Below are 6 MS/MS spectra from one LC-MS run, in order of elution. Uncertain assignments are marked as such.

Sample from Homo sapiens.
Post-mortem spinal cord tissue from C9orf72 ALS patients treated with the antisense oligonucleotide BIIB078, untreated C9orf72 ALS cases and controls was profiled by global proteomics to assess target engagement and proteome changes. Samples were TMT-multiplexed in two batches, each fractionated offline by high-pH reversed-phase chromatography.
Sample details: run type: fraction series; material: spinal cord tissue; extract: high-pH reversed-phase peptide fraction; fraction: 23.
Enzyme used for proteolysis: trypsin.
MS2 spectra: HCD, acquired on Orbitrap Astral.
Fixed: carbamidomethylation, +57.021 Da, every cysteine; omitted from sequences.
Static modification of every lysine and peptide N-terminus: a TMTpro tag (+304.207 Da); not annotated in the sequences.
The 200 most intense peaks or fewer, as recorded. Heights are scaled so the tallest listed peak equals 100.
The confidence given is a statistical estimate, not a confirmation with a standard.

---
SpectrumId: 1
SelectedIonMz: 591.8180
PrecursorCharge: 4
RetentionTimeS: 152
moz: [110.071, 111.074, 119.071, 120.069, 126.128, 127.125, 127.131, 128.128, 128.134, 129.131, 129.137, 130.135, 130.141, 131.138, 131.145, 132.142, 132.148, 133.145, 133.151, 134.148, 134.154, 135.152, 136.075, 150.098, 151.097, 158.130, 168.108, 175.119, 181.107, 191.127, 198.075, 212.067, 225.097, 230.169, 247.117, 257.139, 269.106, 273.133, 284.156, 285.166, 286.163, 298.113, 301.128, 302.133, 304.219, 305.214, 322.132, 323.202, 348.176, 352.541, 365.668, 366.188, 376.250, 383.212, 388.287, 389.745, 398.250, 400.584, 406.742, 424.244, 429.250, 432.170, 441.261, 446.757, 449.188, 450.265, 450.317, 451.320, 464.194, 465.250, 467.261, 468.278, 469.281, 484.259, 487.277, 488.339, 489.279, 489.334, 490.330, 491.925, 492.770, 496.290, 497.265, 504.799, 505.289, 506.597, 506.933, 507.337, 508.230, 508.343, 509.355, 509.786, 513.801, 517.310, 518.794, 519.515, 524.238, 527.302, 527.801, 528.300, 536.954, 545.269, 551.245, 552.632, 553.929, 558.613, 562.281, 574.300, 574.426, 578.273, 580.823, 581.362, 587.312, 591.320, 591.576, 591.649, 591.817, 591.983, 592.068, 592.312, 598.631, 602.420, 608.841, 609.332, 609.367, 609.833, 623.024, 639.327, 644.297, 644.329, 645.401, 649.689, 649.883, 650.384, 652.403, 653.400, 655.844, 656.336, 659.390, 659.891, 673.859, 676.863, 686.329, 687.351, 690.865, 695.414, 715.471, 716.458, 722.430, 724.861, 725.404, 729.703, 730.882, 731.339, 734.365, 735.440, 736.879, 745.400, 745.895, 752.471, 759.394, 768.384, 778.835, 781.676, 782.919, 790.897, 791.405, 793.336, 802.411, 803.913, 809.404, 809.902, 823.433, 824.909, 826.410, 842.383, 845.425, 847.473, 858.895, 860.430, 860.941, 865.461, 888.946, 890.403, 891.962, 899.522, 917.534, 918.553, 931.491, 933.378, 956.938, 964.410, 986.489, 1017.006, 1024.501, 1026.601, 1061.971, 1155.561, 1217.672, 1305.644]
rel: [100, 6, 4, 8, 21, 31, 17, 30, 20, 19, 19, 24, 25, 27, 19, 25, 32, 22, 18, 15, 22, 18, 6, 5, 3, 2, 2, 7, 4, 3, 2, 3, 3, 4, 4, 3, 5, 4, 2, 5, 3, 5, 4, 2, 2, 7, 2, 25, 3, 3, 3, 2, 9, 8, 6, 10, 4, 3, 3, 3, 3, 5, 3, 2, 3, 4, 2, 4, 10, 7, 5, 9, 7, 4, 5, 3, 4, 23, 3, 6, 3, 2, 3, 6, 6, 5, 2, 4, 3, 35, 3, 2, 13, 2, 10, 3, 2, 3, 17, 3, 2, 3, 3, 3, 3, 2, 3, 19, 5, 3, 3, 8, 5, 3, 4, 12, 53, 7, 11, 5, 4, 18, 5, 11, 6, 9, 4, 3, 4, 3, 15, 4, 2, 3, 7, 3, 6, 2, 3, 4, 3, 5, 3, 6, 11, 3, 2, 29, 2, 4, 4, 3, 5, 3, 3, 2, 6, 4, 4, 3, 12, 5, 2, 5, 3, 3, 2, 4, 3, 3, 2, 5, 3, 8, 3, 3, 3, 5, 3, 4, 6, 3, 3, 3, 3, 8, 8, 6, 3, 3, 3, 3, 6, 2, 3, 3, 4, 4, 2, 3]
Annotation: y1 = 451.320, y2 = 508.343, y3 = 645.401, y3(2+) = 323.202, y5 = 847.473, y5(2+) = 424.244, y6(2+) = 492.770, y7(2+) = 574.300, y7(3+) = 383.212, y8(2+) = 655.844, b1 = 376.250, b2 = 489.334, b3 = 602.420, b4 = 716.458, b6 = 917.534, b7(2+) = 527.801, b8 = 1217.672, b8(2+) = 609.332, b9(2+) = 690.865, b10(2+) = 759.394, b10(3+) = 506.597, b11(2+) = 824.909, b12(2+) = 860.430, y2-18 = 490.330, y6-17(2+) = 484.259, y14-17(2+) = 986.489, b6-18 = 899.522, b7-18(2+) = 518.794, a3 = 574.426, prec-18(4+) = 587.312, prec(4+) = 591.817, internal-SH = 225.097, internal-HM = 269.106, internal-HY-28 = 273.133, internal-HY = 301.128, internal-YHM = 432.170, internal-HYY = 464.194, H immonium = 110.071, Y immonium = 136.075, cleaved tag = 305.214, reporter = 126.128, reporter = 127.125, reporter = 127.131, reporter = 128.128, reporter = 128.134, reporter = 129.131, reporter = 129.137, reporter = 130.135, reporter = 130.141, reporter = 131.138, reporter = 131.145, reporter = 132.142, reporter = 132.148, reporter = 133.145, reporter = 133.151, reporter = 134.148, reporter = 134.154, reporter = 135.152, H immonium iso1 = 111.074, b10(3+) iso1 = 506.933, b7(2+) iso1 = 528.300, prec(4+) iso1 = 592.068, b8(2+) iso1 = 609.833
Assignment: ALLNNSHYYHMAHGK (prob. 99%)

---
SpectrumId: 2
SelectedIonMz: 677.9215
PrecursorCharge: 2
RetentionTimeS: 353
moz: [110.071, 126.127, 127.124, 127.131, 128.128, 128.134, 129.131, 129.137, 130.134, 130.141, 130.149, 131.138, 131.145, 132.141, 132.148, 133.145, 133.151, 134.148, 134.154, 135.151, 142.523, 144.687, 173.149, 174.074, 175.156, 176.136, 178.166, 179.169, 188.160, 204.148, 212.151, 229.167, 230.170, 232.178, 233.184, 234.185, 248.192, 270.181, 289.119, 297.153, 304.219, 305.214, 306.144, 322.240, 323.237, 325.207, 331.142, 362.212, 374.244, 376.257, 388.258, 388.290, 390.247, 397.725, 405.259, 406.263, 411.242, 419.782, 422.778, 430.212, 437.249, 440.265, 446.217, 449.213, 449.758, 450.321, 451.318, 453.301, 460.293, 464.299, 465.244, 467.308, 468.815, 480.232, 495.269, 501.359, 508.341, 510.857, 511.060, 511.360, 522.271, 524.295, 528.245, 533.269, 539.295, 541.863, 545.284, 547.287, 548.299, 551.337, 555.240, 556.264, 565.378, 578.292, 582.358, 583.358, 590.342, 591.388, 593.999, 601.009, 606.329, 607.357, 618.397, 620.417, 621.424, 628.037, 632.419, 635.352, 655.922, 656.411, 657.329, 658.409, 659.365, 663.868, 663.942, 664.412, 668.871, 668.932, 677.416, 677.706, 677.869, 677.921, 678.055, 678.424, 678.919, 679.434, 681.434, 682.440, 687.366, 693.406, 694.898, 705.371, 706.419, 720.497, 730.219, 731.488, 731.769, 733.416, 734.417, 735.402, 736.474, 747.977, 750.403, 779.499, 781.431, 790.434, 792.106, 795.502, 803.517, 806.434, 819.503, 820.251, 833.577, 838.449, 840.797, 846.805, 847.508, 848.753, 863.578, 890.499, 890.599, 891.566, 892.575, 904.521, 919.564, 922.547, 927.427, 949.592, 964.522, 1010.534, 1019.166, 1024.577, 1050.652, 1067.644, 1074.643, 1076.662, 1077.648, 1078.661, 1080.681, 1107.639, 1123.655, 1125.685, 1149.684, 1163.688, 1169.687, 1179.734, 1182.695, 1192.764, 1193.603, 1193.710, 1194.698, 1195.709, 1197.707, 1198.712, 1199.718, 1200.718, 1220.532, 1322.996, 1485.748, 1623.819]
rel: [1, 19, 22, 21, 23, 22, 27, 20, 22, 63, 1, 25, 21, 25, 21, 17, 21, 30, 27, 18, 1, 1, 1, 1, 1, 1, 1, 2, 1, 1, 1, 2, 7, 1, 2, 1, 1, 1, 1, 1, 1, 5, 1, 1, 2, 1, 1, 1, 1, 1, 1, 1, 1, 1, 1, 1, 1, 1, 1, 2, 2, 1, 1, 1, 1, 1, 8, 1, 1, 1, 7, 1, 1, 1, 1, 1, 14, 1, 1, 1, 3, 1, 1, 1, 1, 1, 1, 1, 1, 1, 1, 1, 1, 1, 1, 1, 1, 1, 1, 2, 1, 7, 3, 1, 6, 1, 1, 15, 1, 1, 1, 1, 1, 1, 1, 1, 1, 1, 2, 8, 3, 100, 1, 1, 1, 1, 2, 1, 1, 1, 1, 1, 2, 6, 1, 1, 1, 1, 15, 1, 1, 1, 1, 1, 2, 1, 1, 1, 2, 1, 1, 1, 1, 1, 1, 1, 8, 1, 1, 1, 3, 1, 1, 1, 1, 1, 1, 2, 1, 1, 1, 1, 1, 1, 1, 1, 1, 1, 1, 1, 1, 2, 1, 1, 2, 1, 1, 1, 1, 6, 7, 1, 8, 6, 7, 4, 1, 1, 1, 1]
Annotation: y1 = 451.318, y2 = 508.341, y3 = 621.424, y4 = 720.497, y5 = 833.577, y6 = 890.599, b1 = 465.244, b2 = 522.271, b3 = 635.352, b4 = 734.417, b5 = 847.508, b6 = 904.521, a1 = 437.249, a3 = 607.357, a4 = 706.419, a5 = 819.503, prec(2+) = 677.921, internal-GLV = 270.181, cleaved tag = 305.214, reporter = 126.127, reporter = 127.124, reporter = 127.131, reporter = 128.128, reporter = 128.134, reporter = 129.131, reporter = 129.137, reporter = 130.134, reporter = 130.141, reporter = 130.149, reporter = 131.138, reporter = 131.145, reporter = 132.141, reporter = 132.148, reporter = 133.145, reporter = 133.151, reporter = 134.148, reporter = 134.154, reporter = 135.151, prec(2+) iso1 = 678.424, prec(2+) iso2 = 678.919
Assignment: CGLVIGK (prob. 99%)

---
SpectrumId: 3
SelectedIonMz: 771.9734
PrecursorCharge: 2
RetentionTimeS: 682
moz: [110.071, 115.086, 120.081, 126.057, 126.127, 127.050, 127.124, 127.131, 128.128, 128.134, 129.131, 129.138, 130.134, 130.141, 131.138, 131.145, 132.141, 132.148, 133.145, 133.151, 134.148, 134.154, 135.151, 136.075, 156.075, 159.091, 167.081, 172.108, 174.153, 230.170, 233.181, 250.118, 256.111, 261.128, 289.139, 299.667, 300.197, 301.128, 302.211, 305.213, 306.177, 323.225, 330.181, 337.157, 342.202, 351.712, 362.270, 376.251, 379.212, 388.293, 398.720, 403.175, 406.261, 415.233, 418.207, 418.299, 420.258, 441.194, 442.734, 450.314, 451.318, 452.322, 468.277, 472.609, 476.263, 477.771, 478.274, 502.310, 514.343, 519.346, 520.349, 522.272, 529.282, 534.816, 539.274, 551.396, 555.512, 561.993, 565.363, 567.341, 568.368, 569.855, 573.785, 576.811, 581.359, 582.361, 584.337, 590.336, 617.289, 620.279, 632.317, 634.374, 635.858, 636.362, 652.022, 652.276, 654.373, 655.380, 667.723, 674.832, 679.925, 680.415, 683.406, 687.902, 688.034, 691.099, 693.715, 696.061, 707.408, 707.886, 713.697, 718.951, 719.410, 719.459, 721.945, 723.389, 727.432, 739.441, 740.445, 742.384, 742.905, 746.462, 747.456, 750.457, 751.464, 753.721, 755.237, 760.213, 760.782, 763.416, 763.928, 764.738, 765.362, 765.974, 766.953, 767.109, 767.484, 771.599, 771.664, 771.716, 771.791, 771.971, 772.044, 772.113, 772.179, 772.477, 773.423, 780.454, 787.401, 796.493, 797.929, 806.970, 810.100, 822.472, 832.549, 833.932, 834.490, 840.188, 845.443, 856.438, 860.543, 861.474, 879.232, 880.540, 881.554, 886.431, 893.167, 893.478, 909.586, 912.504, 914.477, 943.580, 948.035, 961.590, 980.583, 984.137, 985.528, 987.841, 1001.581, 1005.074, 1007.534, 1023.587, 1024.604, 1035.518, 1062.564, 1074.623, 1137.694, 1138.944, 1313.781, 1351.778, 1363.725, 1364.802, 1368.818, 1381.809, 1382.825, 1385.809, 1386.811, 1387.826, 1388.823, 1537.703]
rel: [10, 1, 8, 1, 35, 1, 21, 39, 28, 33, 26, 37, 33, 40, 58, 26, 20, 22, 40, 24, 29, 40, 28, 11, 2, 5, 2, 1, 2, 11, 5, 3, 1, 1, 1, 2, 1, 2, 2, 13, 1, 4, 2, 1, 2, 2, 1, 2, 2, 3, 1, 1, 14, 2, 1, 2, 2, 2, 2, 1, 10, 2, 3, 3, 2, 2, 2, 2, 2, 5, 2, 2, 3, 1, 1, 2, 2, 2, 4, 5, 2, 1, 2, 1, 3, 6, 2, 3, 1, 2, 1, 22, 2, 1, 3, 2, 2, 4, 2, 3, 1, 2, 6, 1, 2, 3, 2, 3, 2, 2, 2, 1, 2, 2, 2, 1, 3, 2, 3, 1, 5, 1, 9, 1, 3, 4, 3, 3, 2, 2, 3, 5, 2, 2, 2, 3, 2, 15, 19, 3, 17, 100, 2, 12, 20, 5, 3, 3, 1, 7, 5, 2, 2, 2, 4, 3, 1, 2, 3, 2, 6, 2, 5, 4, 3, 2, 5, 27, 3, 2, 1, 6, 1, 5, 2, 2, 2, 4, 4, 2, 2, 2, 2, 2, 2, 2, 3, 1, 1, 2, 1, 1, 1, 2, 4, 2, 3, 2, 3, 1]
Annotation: y1 = 451.318, y2 = 582.361, y3 = 683.406, y4 = 796.493, y5 = 909.586, y6 = 1024.604, y7 = 1137.694, b1 = 406.261, b2 = 519.346, b3 = 634.374, b4 = 747.456, b5 = 860.543, b6 = 961.590, b6-18 = 943.580, b7-18 = 1074.623, a4 = 719.459, a5 = 832.549, prec(2+) = 771.971, internal-LDL = 342.202, cleaved tag = 305.213, reporter = 126.127, reporter = 127.124, reporter = 127.131, reporter = 128.128, reporter = 128.134, reporter = 129.131, reporter = 129.138, reporter = 130.134, reporter = 130.141, reporter = 131.138, reporter = 131.145, reporter = 132.141, reporter = 132.148, reporter = 133.145, reporter = 133.151, reporter = 134.148, reporter = 134.154, reporter = 135.151, y1 iso1 = 452.322, b2 iso1 = 520.349
Assignment: TLDLLTMK (prob. 99%)

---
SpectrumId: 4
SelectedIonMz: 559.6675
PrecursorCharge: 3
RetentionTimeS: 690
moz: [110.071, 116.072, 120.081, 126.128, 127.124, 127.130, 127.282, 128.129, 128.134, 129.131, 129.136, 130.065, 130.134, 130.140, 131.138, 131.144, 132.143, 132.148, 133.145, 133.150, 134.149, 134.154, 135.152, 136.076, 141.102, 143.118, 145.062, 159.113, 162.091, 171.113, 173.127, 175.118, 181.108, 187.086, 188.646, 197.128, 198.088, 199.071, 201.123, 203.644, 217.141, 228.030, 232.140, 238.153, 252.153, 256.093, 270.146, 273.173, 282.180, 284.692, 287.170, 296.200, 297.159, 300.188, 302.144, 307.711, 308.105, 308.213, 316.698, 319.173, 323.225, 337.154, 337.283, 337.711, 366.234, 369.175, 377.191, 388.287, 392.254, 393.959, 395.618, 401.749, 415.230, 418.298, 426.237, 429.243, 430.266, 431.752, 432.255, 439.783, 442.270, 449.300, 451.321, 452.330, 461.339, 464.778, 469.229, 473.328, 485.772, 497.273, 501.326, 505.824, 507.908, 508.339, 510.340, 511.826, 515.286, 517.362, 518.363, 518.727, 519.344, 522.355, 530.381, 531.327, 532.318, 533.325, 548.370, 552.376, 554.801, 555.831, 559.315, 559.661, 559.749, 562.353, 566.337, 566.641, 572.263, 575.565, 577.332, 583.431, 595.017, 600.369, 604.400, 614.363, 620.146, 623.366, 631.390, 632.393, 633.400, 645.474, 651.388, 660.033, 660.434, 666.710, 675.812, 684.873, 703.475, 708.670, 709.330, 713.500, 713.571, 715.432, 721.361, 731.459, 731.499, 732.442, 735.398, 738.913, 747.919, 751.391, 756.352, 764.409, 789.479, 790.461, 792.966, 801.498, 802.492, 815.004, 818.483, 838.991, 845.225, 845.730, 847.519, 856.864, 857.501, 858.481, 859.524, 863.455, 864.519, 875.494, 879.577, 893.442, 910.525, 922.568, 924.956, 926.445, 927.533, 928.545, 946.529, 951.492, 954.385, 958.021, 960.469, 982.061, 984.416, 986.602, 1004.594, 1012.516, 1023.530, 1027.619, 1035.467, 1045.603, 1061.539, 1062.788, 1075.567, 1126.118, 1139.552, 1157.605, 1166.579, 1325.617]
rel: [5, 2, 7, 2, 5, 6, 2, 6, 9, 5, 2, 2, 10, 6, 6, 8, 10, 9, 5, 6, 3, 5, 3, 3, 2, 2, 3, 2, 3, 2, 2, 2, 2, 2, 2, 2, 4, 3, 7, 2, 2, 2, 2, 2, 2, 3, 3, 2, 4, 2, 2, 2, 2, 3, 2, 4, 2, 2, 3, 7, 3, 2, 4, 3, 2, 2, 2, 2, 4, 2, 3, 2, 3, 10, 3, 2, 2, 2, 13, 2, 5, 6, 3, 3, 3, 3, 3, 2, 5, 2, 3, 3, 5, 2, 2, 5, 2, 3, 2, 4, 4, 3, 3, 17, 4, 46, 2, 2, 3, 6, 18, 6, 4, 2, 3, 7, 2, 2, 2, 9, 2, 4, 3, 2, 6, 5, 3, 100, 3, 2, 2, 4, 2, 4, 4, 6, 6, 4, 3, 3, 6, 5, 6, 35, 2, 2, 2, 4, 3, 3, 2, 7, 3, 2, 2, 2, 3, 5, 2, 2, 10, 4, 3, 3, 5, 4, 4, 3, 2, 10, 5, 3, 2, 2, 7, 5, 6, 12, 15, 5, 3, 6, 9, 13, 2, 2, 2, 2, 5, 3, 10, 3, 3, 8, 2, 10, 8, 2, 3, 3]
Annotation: y1 = 175.118, y2 = 232.140, y3 = 319.173, y4 = 432.255, y5 = 531.327, y8 = 818.483, y9 = 875.494, y10 = 946.529, b1 = 418.298, b2 = 533.325, b3 = 632.393, b4 = 731.459, b5 = 802.492, b6 = 859.524, b8 = 1045.603, y3-17 = 302.144, y4-17 = 415.230, y6-18 = 614.363, y9-17 = 858.481, y9-18(2+) = 429.243, b7-18 = 928.545, b8-18 = 1027.619, a3 = 604.400, prec(2+) = 838.991, internal-VA-28 = 143.118, internal-GS = 145.062, internal-VA = 171.113, internal-VT-28 = 173.127, internal-VT = 201.123, reporter = 126.128, reporter = 127.124, reporter = 127.130, reporter = 128.129, reporter = 128.134, reporter = 129.131, reporter = 129.136, reporter = 130.134, reporter = 130.140, reporter = 131.138, reporter = 131.144, reporter = 132.143, reporter = 132.148, reporter = 133.145, reporter = 133.150, reporter = 134.149, reporter = 134.154, reporter = 135.152, b3 iso1 = 633.400
Assignment: LDVVAGSVTVLSGR (prob. 99%)

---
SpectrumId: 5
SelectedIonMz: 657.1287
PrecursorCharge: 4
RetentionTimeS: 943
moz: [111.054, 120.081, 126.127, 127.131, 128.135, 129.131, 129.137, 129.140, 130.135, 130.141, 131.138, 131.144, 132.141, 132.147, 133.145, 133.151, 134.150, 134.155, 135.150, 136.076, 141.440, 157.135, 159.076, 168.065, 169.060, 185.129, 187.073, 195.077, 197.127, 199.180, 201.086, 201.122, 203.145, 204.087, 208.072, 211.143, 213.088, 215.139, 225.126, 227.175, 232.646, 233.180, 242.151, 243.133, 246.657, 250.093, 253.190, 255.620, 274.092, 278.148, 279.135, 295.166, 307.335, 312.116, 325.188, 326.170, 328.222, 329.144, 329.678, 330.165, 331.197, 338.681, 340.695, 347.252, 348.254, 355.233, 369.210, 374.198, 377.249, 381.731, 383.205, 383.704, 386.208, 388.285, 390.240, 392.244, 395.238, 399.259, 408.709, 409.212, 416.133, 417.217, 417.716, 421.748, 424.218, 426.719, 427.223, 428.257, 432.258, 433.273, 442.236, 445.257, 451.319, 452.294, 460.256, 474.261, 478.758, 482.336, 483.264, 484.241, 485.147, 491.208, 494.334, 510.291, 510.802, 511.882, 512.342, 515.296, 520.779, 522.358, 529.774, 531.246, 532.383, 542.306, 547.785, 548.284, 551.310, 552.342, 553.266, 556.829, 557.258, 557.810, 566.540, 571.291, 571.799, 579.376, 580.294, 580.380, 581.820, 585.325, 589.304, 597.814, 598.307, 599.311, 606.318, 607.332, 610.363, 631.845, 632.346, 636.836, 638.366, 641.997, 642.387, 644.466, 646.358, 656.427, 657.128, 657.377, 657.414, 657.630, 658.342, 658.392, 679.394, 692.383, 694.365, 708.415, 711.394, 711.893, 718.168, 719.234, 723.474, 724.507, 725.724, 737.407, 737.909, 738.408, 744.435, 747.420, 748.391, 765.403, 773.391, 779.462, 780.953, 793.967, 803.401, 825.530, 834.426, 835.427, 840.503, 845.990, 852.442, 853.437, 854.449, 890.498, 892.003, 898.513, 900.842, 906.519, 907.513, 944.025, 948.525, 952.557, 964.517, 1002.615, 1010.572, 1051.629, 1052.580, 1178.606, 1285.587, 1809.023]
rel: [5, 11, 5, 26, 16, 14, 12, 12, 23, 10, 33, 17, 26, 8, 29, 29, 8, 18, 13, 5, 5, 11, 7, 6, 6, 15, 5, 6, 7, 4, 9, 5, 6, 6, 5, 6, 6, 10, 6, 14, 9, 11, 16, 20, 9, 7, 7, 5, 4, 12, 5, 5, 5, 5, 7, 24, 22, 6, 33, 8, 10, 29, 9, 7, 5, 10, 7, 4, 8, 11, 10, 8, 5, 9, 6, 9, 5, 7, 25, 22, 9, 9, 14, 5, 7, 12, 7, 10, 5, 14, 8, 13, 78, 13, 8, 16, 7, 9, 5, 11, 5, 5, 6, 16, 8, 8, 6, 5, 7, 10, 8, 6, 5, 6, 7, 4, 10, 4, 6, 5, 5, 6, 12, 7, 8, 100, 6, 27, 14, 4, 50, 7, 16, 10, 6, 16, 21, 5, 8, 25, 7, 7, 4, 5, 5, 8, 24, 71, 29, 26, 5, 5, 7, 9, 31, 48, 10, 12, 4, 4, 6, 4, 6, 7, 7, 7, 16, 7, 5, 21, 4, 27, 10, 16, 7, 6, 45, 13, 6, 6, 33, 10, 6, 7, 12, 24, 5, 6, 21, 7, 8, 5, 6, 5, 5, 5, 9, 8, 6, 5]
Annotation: y1 = 451.319, y2 = 522.358, y3 = 579.376, y4 = 708.415, y5 = 779.462, y6 = 907.513, y7(2+) = 510.802, b1 = 433.273, b3 = 607.332, b4 = 694.365, b5 = 765.403, b6 = 852.442, y6-17 = 890.498, y6-18(2+) = 445.257, b6-18 = 834.426, a5 = 737.407, prec(4+) = 657.128, internal-TLL = 328.222, internal-QAE = 329.144, internal-SLE = 330.165, internal-LLQ = 355.233, internal-TLLA = 399.259, reporter = 126.127, reporter = 127.131, reporter = 128.135, reporter = 129.131, reporter = 129.137, reporter = 129.140, reporter = 130.135, reporter = 130.141, reporter = 131.138, reporter = 131.144, reporter = 132.141, reporter = 132.147, reporter = 133.145, reporter = 133.151, reporter = 134.150, reporter = 134.155, reporter = 135.150, y3 iso1 = 580.380, prec(4+) iso1 = 657.377, prec(4+) iso2 = 657.630, b6-18 iso1 = 835.427, b6 iso1 = 853.437, b6 iso2 = 854.449
Assignment: QSSSASLETLLALLQAEGAK (prob. 99%)

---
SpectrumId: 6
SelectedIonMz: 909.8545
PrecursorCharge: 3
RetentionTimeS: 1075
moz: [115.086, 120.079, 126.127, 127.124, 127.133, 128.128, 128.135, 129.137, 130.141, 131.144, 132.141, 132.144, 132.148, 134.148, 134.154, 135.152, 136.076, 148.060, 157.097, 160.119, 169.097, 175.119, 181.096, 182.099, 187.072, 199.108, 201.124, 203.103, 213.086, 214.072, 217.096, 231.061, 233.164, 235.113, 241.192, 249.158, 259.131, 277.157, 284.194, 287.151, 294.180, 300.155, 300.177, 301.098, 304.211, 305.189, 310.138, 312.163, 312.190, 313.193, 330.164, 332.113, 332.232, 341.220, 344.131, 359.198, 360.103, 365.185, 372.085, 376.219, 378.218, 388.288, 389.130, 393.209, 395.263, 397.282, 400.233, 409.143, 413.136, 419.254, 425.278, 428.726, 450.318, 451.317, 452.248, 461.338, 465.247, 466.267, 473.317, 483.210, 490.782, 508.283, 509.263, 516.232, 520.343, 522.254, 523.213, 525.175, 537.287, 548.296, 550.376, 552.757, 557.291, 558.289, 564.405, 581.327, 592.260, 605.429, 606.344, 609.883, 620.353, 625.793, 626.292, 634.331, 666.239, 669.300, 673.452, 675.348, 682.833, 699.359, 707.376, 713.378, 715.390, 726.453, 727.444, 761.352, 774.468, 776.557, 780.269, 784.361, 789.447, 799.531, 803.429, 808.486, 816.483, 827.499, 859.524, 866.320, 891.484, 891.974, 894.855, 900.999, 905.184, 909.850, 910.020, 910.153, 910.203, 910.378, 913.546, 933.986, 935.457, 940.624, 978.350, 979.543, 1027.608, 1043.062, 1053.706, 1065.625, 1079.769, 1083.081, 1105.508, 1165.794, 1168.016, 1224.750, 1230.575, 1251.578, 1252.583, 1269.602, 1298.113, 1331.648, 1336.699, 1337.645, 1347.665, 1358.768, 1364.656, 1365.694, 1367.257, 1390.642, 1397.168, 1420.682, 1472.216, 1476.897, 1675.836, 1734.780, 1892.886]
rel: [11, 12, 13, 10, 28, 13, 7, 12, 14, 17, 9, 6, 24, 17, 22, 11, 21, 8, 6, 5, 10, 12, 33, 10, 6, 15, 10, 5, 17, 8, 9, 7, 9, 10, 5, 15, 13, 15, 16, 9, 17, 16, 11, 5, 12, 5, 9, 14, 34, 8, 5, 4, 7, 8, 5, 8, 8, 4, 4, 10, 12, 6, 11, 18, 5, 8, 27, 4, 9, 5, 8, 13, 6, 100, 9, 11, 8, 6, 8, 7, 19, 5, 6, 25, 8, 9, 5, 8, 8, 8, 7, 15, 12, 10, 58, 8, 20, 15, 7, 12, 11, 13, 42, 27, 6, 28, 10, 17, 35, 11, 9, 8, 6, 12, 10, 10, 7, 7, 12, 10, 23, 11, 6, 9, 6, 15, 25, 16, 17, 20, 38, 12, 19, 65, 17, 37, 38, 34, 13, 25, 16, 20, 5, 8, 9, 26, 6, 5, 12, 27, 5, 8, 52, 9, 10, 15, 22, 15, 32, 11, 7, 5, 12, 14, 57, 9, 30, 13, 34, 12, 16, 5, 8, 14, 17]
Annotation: y1 = 451.317, y2 = 564.405, y4 = 776.557, y7 = 1165.794, b1 = 419.254, b2 = 548.296, b5 = 803.429, b9 = 1251.578, b10 = 1364.656, b13 = 1675.836, y9-18(2+) = 673.452, b4-17 = 699.359, b10-17 = 1347.665, prec(3+) = 909.850, F immonium = 120.079, Y immonium = 136.076, reporter = 126.127, reporter = 127.124, reporter = 127.133, reporter = 128.128, reporter = 128.135, reporter = 129.137, reporter = 130.141, reporter = 131.144, reporter = 132.141, reporter = 132.144, reporter = 132.148, reporter = 134.148, reporter = 134.154, reporter = 135.152, b9 iso1 = 1252.583
Assignment: NEPASADDFLPTLIYIVLK (prob. 60%); else something unlisted (prob. 40%)